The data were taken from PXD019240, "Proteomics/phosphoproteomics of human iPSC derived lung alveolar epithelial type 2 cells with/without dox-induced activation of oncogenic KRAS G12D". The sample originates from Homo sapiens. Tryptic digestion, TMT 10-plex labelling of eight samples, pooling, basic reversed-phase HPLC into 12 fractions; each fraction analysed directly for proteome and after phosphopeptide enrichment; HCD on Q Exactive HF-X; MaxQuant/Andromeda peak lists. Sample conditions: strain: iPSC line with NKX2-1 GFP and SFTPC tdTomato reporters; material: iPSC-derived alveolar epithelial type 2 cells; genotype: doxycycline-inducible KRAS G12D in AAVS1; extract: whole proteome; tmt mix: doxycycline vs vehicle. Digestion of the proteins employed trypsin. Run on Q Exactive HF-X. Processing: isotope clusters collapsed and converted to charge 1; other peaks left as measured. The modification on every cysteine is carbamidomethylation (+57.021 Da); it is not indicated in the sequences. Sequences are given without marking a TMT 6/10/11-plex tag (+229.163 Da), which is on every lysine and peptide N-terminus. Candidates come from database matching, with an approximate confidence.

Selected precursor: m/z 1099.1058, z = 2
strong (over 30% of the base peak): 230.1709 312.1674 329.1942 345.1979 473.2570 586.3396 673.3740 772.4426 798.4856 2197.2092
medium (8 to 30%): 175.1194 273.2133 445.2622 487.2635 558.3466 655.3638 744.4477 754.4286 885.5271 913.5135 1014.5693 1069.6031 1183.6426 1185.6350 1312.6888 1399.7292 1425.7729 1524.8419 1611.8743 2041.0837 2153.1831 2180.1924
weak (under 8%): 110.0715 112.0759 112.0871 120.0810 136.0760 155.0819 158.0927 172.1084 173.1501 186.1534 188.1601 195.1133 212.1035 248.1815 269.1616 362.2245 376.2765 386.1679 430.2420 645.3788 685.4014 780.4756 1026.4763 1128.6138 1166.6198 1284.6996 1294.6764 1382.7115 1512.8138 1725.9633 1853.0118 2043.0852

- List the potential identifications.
  DQLSVLENGVDIVVGTPGR
Certainty: near certain

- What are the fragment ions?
  2197.21 p | 345.20 b1 | 798.49 y8 | 473.26 b2 | 230.17 tag ion | 673.37 b4 | 586.34 b3 | 772.44 b5 | 329.19 y3 | 312.17 y3-NH3 | 885.53 b6 | 1611.87 b13 | 1183.64 y12 | 558.35 a3 | 487.26 y5 | 1425.77 y14 | 175.12 y1 | 445.26 a2 | 1399.73 b11 | 1014.57 b7 | 1312.69 y13 | 744.45 a5 | 655.36 b4-H2O | 754.43 b5-H2O | 1069.60 y11 | 1524.84 y15 | 1185.64 b9 | 913.51 y9 | 1853.01 y18 | 1128.61 b8 | 645.38 a4 | 430.24 y4 | 685.40 y7 | 1512.81 b12 | 386.17 NGVD internal | 1382.71 b11-NH3 | 1166.62 y12-NH3 | 112.09 imm(R-NH3) | 155.08 PG internal | 158.09 y1-NH3 | 1294.68 y13-H2O | 780.48 y8-H2O | 1284.70 b10

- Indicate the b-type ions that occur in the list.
  b1, b2, b3, b4, b5, b6, b7, b8, b9, b10, b11, b12 and b13.

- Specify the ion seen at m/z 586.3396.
  The peak at m/z 586.3396 is assigned to b3, which represents the first 3 residues (DQL), charge 1+.

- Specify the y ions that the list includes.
  y1, y3, y4, y5, y7, y8, y9, y11, y12, y13, y14, y15 and y18.

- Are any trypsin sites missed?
  Count: 0.